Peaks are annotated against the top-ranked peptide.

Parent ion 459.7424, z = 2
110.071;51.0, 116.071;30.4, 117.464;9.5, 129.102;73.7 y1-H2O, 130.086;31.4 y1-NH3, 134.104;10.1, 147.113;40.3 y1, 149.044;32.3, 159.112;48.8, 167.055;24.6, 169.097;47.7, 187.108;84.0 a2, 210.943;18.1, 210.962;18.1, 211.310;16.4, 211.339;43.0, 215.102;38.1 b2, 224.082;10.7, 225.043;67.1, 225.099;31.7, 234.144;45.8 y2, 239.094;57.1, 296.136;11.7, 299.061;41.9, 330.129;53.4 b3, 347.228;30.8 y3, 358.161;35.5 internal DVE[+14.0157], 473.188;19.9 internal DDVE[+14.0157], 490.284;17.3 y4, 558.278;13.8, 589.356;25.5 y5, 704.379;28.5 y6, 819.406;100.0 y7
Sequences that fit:
1) VDDVE[+14.0157]LSK (90%)
Molecular formula: C39H67N9O16; Precursor mass error: -0.4 ppm; Bonds covered: 7 of 7; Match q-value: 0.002; Neutral mass: 917.470 Da; Residues the ladder does not order: none

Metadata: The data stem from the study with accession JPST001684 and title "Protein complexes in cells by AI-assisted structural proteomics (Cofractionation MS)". Sample species: Bacillus subtilis subsp. subtilis str. 168. Experimental condition: strain: 168. Enzyme used for proteolysis: trypsin. Spectra from Q Exactive.